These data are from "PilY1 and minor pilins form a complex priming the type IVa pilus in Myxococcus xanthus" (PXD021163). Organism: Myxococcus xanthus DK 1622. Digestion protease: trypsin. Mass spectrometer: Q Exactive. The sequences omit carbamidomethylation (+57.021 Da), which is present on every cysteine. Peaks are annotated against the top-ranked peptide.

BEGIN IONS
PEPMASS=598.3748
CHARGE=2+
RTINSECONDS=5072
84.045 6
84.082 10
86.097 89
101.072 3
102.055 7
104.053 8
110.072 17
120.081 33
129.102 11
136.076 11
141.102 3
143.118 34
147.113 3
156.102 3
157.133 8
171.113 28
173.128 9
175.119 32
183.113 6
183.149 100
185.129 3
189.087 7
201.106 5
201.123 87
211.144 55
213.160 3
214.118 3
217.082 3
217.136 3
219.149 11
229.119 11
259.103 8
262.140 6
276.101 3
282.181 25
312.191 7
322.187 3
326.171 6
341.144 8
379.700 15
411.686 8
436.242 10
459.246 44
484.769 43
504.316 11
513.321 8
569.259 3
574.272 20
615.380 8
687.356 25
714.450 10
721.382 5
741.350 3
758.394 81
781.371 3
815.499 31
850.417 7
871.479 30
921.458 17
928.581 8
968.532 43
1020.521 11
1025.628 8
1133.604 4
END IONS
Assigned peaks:
mz,ion
86.097,L/I immonium
143.118,a2
175.119,y1
815.499,y7
171.113,b2
504.316,y9-H2O²⁺
714.450,y6
1025.628,y9
928.581,y8
513.321,y9²⁺
615.380,y5
312.191,int. PLT
102.055,E immonium
84.045,E-H2O immonium
First choice: GIPLTVEVLVR
How sure: 0.99
PTMs: none
Monoisotopic mass: 1194.7336 Da
Explained intensity: 25%
Bonds covered: 6 of 10
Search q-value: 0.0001
From protein: TIGR02270 family protein (MXAN_0043, Q1DG97)
Protein's organism: Myxococcus xanthus
Neutral mass: 1194.735 Da
Further peaks fit a co-eluting peptide: VAVNSGMLVAEYFHVR (3+), giving y5 721.382, y6 850.417, y7 921.458, y8 1020.521, y9 1133.604